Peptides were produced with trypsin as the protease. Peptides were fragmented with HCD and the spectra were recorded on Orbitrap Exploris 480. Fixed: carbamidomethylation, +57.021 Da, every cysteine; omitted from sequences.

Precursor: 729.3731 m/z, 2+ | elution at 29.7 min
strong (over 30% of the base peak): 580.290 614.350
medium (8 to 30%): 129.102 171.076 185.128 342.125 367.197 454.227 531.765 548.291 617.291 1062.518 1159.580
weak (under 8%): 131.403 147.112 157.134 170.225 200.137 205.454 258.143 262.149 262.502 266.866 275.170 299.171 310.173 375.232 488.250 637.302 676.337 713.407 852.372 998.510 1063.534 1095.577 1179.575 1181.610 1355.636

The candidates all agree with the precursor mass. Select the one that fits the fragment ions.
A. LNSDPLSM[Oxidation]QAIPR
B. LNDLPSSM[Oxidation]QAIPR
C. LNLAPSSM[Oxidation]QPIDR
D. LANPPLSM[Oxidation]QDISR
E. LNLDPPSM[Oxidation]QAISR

Answer: D (LANPPLSM[Oxidation]QDISR). Match counts for b and y ions: 0 for A, 0 for B, 0 for C, 10 for D and 2 for E.

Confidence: 0.99
Peak assignments:
mz,ion
157.134,a(2)
185.128,b(2)
262.149,y(2)
299.171,b(3)
375.232,y(3)
531.765,y(9)^2+
548.291,y(10)-CH4SO^2+
580.290,y(10)^2+
637.302,y(11)^2+
852.372,y(7)
1062.518,y(9)
1095.577,y(10)-CH4SO
1159.580,y(10)
1179.575,b(11)-NH3